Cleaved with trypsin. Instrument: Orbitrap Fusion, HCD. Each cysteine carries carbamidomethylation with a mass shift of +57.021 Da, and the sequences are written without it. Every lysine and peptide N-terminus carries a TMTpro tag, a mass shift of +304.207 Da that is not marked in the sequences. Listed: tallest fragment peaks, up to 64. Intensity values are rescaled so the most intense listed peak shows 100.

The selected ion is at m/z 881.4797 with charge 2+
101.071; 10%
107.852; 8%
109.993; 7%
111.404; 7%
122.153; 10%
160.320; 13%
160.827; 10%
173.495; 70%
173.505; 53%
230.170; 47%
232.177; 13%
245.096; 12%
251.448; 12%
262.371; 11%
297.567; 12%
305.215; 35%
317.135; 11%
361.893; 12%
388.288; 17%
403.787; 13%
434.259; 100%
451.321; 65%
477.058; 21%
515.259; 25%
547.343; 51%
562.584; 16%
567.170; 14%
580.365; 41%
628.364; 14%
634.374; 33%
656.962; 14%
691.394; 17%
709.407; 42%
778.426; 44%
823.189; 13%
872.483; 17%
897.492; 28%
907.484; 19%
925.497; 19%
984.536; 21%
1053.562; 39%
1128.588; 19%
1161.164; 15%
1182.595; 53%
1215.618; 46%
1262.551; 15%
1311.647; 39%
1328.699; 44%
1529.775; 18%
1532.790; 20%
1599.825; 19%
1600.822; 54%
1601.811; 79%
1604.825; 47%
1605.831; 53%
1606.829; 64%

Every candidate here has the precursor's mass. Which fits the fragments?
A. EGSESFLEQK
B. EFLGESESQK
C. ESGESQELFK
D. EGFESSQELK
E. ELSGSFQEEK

It's E: ELSGSFQEEK.

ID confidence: 0.99
Assigned peaks:
101.071  Q immonium
305.215  intact tag
434.259  b1+
451.321  y1+
547.343  b2+
580.365  y2+
634.374  b3+
691.394  b4+
709.407  y3+
778.426  b5+
872.483  p-H2O++
907.484  b6-H2O+
925.497  b6+
984.536  y5+
1053.562  b7+
1128.588  y7+
1182.595  b8+
1215.618  y8+
1311.647  b9+
1328.699  y9+